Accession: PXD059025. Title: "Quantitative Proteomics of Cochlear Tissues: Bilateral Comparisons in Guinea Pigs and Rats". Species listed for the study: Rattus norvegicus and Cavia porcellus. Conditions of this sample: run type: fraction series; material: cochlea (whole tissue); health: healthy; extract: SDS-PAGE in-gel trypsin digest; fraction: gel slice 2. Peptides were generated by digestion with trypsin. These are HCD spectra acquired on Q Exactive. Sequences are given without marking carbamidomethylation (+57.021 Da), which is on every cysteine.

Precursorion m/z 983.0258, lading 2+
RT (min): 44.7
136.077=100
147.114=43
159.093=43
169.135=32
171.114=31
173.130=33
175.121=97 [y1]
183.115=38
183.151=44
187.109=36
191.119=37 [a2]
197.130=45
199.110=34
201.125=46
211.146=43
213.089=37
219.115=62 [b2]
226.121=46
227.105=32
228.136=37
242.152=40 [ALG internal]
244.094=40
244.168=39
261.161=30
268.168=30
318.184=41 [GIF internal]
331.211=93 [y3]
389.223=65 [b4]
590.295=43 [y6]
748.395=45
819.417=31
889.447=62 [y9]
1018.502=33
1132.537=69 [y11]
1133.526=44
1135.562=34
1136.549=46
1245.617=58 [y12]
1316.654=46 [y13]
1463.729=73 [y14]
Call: FALGIFAINEAVESGDVGR
Certainty: confident, 99%
Mods: none; Molecular formula: C88H137N23O28; Precursor error: +18.7 ppm; Share of listed intensity explained: 42%; Bonds covered: 10 of 18; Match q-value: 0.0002; From protein: IQ motif containing GTPase activating protein 1 (Iqgap1, A0A8I6AJK7); Protein positions: 742-760; Measured neutral mass: 1964.037 Da; Order not shown by the fragments: F1-A2, L3-G4, N9-E10, A11-E13, S14-D16, V17-G18